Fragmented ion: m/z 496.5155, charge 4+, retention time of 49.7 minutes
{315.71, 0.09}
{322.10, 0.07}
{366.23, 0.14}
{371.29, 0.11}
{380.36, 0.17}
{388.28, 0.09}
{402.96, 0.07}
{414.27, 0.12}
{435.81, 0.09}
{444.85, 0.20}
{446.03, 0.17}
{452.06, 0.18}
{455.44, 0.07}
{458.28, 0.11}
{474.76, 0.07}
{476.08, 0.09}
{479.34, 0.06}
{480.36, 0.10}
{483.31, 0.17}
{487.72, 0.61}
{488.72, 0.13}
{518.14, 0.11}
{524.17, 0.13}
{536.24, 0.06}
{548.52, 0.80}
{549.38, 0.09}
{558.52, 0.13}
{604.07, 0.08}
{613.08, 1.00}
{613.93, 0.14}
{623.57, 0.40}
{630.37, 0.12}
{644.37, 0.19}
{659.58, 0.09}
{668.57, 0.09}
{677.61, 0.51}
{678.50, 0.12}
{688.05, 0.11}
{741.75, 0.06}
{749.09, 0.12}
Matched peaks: 388.28: y3; 487.72: y4; 558.52: y5; 659.58: y6; 455.44: y8^2; 548.52: y10^2; 366.23: y10^3; 613.08: y11^2; 677.61: y12^2; 414.27: b4; 630.37: b6; 315.71: b6^2; 380.36: b7^2; 444.85: b8^2; 749.09: b14^2; 604.07: y11-H2O^2; 483.31: b5-H2O; 371.29: y3-NH3 or b7-H2O^2; 488.72: y4 13C
Putative peptide: GKDLSEEEVSHITAVLQK - near certain, 99%
Modifications: none
Theoretical neutral mass: 1982.0320 Da
Error: +0.4 ppm
Share of listed intensity explained: 65%
Cleavages seen: 9 of 17
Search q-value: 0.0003

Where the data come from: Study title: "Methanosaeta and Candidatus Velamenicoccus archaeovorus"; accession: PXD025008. Sample details: run type: fraction series; organism: Methanosaeta and Candidatus Velamenicoccus archaeovorus (enrichment culture); material: cells; medium: methanogenic medium with limonene as carbon source; fraction: gel slice 10. Protease: trypsin. Fragmentation was carried out by CID, with LTQ Orbitrap Velos as the instrument. Fragments were measured at unit resolution, so match them within 0.5 m/z.